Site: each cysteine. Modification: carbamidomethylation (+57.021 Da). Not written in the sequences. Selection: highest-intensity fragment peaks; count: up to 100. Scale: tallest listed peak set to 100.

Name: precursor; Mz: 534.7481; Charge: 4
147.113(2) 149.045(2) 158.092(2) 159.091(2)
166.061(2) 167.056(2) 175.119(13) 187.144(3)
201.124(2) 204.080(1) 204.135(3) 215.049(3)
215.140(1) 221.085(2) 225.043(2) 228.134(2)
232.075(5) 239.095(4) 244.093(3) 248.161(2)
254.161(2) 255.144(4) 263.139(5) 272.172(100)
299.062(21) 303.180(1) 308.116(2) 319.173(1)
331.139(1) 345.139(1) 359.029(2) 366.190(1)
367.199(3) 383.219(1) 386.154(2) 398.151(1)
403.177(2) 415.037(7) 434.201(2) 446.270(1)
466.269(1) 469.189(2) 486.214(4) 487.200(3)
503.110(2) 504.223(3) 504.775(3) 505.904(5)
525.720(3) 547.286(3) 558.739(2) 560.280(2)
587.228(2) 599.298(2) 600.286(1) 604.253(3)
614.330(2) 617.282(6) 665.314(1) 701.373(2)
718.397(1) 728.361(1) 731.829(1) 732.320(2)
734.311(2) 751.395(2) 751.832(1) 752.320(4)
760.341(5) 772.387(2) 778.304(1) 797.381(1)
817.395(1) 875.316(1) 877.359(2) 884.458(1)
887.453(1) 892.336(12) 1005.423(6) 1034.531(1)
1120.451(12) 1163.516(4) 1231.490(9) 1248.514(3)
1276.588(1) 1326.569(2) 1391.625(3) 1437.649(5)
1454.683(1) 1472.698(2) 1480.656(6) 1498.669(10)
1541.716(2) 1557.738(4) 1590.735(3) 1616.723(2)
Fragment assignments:
y2 272.172
y1 175.119
b2 232.075
y12^2 760.341
y2-NH3 255.144
b4-H2O 486.214
y9 1163.516
internal TI-CO 187.144
y11 1391.625
b4-NH3 487.200
internal QD 244.093
b4 504.223
y6 751.395
y2-H2O 254.161
y5 614.330
b5-H2O 599.298
internal VQ 228.134
b3 403.177
b3-NH3 386.154
y1-NH3 158.092
b9-NH3^2 558.739
a2 204.080
y12-NH3^2 751.832
b5-NH3 600.286
internal TI 215.140
y10 1276.588
Assignment: ACK[Carbamyl]TIQDICDHHVQDPR 0.90
Mods: carbamylation on K3; Chemical formula: C86H138N30O30S2; Calculated monoisotopic mass: 2134.9637 Da; Precursor mass error: -0.2 ppm; Intensity explained: 44%; Backbone bonds with an ion: 11 of 16; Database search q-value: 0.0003; Source protein: DEAD/DEAH box helicase family protein (HWQ14_10605, A0A7H8UE78); Protein positions: 577-593; Protein's organism: Enterobacter cloacae; Order not fixed by the main ion series: A1-C2, C9-H11, V13-D15

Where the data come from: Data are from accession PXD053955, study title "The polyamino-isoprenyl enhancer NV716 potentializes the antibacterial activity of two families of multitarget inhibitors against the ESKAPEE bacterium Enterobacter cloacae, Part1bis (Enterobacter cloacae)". Sample origin: Enterobacter cloacae. Sample conditions: strain: ATCC 23355; material: cell lysate; extract: streptavidin enrichment of click-labelled proteins. Protease used: trypsin. Instrument of acquisition: Q Exactive Plus. Processing: isotope clusters collapsed and converted to charge 1; other peaks left as measured.